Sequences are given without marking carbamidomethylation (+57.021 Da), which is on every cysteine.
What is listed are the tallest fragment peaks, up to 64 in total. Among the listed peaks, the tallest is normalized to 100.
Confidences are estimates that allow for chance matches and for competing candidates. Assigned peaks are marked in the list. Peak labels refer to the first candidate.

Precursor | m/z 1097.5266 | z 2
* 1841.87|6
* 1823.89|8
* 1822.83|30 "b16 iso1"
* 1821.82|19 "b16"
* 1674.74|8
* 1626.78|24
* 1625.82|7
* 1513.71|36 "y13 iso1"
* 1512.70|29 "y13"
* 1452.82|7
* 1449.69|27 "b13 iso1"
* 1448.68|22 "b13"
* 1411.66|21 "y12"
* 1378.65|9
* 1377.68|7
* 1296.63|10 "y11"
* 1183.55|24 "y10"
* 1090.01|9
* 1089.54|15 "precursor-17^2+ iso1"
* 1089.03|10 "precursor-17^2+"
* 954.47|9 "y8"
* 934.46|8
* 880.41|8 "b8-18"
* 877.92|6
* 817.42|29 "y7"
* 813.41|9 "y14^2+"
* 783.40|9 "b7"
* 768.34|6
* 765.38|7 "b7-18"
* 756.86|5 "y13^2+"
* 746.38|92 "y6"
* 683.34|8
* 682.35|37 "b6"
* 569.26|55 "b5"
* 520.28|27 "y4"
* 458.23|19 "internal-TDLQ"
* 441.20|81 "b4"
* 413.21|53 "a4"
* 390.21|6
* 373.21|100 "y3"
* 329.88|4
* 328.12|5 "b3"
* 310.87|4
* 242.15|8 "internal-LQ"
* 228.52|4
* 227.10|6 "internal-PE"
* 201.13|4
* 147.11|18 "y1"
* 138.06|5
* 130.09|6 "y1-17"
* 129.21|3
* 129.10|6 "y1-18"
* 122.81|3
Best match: [Gln->pyro-Glu]-QTDLQLTDINDHAPEFPEK
Estimated confidence: confident
Not ruled out: none close
Calculated monoisotopic mass: 2193.0226 Da
Precursor mass error: +7.3 ppm
Explained intensity: 85%
Organism: Homo sapiens
Neutral mass: 2193.039 Da
Order not fixed by the main ion series: Q1-D3, N10-D11, P14-E15, P17-E18

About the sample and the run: The sample was obtained from Homo sapiens. Fragmented by HCD.